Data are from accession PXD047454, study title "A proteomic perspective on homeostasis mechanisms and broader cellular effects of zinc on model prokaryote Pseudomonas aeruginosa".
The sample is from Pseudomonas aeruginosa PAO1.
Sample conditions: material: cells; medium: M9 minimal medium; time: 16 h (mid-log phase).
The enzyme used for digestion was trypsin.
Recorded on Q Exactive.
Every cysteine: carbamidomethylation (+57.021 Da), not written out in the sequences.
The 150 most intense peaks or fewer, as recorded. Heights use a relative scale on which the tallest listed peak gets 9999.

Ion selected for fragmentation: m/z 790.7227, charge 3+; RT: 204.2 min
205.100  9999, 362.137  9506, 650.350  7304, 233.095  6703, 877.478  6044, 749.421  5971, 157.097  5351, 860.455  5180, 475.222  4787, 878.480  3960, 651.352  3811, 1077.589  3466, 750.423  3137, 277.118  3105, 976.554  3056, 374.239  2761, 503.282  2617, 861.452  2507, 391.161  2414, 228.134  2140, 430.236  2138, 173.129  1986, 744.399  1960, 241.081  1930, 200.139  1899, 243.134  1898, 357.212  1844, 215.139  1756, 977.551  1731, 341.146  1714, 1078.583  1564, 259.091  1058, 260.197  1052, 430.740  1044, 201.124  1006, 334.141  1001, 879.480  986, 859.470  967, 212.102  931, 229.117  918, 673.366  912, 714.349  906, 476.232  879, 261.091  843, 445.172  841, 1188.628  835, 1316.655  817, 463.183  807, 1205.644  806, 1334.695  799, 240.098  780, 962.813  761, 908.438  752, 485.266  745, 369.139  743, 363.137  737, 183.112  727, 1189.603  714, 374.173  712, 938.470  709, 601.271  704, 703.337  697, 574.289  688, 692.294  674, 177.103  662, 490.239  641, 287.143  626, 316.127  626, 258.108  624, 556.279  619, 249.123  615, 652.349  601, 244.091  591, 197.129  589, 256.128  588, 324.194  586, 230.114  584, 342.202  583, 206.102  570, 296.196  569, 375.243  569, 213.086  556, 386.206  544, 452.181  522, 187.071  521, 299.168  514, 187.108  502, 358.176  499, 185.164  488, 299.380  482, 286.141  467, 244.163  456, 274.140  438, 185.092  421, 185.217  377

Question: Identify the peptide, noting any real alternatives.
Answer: TMELVEGFEEQTVQVFENLK
Assignment confidence: 0.99

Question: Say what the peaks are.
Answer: 260.197 y2; 374.239 y3; 503.282 y4; 650.350 y5; 749.421 y6; 877.478 y7; 976.554 y8; 1077.589 y9; 1205.644 y10; 1334.695 y11; 233.095 b2; 362.137 b3; 475.222 b4; 574.289 b5; 703.337 b6; 357.212 y3-NH3; 485.266 y4-H2O; 859.470 y7-H2O; 860.455 y7-NH3; 430.236 y7-H2O++; 1188.628 y10-NH3; 556.279 b5-H2O; 205.100 a2; 334.141 a3; 173.129 TV-CO internal; 183.112 TV-H2O internal; 187.071 EG internal; 200.139 VQ-CO internal; 201.124 TV internal; 212.102 QT-H2O internal; 215.139 EL-CO internal; 228.134 VQ internal; 229.117 VE internal; 230.114 QT internal; 240.098 EQ-H2O internal; 241.081 EE-H2O internal; 243.134 EL internal; 244.091 EN internal; 249.123 FE-CO internal; 258.108 EQ internal; 259.091 EE internal; 261.091 ME internal; 277.118 FE internal; 286.141 VEG internal; 324.194 ELV-H2O internal; 342.202 ELV internal; 374.173 MEL internal; 391.161 FEN internal; 463.183 EGFE internal; 206.102 a2 13C; 363.137 b3 13C; 375.243 y3 13C; 430.740 y7-H2O++ 13C; 651.352 y5 13C; 750.423 y6 13C; 861.452 y7-NH3 13C; 878.480 y7 13C; 879.480 y7 13C2; 977.551 y8 13C; 1078.583 y9 13C